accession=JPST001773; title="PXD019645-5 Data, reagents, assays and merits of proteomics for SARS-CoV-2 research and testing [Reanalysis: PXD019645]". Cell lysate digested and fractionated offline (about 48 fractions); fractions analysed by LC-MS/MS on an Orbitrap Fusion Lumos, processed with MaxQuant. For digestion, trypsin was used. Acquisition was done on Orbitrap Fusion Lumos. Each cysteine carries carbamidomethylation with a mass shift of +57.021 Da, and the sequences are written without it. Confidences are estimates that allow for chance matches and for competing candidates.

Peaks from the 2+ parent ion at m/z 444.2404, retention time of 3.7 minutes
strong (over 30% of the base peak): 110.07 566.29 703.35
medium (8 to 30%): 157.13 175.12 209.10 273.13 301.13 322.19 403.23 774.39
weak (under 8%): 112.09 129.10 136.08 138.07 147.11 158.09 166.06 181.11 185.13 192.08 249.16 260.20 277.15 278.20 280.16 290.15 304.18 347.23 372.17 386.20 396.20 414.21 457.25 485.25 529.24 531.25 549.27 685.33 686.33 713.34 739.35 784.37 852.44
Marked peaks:
- y1, 175.12
- y2, 290.15
- y3, 403.23
- y4, 566.29
- y5, 703.35
- y6, 774.39
- b2, 185.13
- b3, 322.19
- b4, 485.25
- y1-NH3, 158.09
- y3-NH3, 386.20
- y4-NH3, 549.27
- y5-NH3, 686.33
- b3-H2O, 304.18
- a2, 157.13
- a4, 457.25
- int(AH-CO), 181.11
- int(AH), 209.10
- int(YL-CO), 249.16
- int(HY-CO), 273.13
- int(YL), 277.15
- int(HY), 301.13
- int(AHY), 372.17
- int(HYL), 414.21
- int(HYLD), 529.24
- Imm-H, 110.07
- Imm-R-NH3, 112.09
- Imm-Y, 136.08
Proposed sequence: IAHYLDR, probability 60%; else LAHYIDR, probability 35%
Neutral mass: 886.466 Da